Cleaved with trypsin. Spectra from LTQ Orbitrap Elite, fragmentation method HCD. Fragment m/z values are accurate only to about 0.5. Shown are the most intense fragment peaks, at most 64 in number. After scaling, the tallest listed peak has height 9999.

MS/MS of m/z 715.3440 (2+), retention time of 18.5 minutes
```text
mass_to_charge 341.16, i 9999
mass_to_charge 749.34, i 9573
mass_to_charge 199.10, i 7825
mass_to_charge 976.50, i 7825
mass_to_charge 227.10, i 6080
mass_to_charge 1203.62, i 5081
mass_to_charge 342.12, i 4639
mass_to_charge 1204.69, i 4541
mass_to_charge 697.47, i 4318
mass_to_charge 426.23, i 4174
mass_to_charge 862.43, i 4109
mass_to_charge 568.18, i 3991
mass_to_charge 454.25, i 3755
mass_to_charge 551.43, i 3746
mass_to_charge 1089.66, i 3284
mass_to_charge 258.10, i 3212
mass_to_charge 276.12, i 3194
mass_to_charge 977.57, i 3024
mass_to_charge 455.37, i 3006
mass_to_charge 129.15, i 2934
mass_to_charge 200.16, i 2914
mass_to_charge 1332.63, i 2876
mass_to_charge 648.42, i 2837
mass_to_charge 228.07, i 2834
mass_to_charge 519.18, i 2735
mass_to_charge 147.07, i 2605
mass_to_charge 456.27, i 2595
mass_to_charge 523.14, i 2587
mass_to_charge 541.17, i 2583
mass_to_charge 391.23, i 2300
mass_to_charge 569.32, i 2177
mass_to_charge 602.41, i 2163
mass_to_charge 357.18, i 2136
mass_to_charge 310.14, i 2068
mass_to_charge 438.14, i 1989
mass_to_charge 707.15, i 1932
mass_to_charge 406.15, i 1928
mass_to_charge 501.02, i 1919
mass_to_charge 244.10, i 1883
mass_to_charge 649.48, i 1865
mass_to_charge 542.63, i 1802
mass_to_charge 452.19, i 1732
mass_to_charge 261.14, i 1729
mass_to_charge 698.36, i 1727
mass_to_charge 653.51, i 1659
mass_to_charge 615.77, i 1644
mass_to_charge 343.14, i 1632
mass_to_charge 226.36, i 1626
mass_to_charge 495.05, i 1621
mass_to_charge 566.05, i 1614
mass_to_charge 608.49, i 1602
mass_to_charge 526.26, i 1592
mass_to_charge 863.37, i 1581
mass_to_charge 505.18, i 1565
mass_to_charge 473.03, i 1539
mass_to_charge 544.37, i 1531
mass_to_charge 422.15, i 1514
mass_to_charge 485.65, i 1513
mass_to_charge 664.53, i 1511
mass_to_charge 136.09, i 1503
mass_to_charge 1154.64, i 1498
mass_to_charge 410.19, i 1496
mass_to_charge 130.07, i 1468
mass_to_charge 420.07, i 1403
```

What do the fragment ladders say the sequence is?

The precursor is at m/z 715.3440, its charge is 2+, and its neutral mass is 1428.673 Da.

The y ladder begins at 19.018 (water plus a proton) and is read from the C-terminus:
y1 147.07: +128.05 = K/Q
y2 276.12: +129.05 = E
y3 391.23: +115.11 = D
y4 519.18: +127.95 = K/Q
y5 648.42: +129.24 = E
y6 749.34: +100.92 = T
y7 862.43: +113.09 = L/I
y8 976.50: +114.07 = N
y9 1089.66: +113.16 = L/I
y10 1203.62: +113.96 = N
y11 1332.63: +129.01 = E
Beyond the last y ion, up to the whole peptide (MH+): 97.05 = P

b ladder (N-terminus first), start = proton (1.007):
b2 227.10: +226.09 = a gap that may be E + P, or L/I + L/I (this step gives no order)
b3 341.16: +114.06 = N
b4 454.25: +113.09 = L/I
b5 568.18: +113.93 = N
b? 1154.64: +586.46 = a gap that this step does not resolve
Final b -> MH+ less water: 257.03 = a gap that may be A + W, or E + K/Q, or R + T (this step gives no order)

Matched to PENINITEQDEK, 1428.673 Da calc. Telling L from I or K from Q takes more than these masses.

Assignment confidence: almost certain
Peak identities:
129.15,y1-18
147.07,y1
199.10,a2
227.10,b2
276.12,y2
341.16,b3
391.23,y3
426.23,a4
454.25,b4
519.18,y4
568.18,b5
602.41,y10^2+
648.42,y5
749.34,y6
862.43,y7
863.37,y7 M+1
976.50,y8
977.57,y8 M+1
1089.66,y9
1154.64,b10
1203.62,y10
1204.69,y10 M+1
1332.63,y11